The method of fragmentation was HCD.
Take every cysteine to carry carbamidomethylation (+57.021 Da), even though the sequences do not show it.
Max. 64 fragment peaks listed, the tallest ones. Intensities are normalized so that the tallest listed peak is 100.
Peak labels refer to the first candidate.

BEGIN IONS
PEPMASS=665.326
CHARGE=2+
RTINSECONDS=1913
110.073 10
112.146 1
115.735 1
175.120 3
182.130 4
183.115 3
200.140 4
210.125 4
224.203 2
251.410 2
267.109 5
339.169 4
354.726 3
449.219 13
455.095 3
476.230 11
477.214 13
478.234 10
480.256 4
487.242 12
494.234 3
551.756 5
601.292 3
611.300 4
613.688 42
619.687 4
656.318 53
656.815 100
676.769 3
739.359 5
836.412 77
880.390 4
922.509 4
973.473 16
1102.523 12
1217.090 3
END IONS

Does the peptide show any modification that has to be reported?
Nope.

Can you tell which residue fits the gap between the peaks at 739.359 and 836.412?
For a gap of 97.053, the match is proline (P), with residue mass 97.053.

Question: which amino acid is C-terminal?
Arginine, i.e. R.

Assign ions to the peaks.
110.073 imm(H), 175.120 y(1), 200.140 a(2), 210.125 b(2)-H2O, 267.109 int(EH), 339.169 b(3)-H2O, 476.230 b(8)++, 477.214 b(4)-NH3, 478.234 y(8)-H2O++, 480.256 y(4), 487.242 y(8)++, 494.234 b(4), 551.756 y(9)++, 601.292 y(10)++, 611.300 y(5), 656.318 prec-H2O++, 656.815 prec-NH3++, 739.359 y(6), 836.412 y(7), 973.473 y(8), 1102.523 y(9)

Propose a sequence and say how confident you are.
QVEHPQMTFGR
Posterior probability: 0.99
Alternatives: n/a

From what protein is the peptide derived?
Protein SSX1 (SSX1, Q16384), residues 93 to 103; it is shared, with other genes numbering 1.

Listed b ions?
b4 and b8.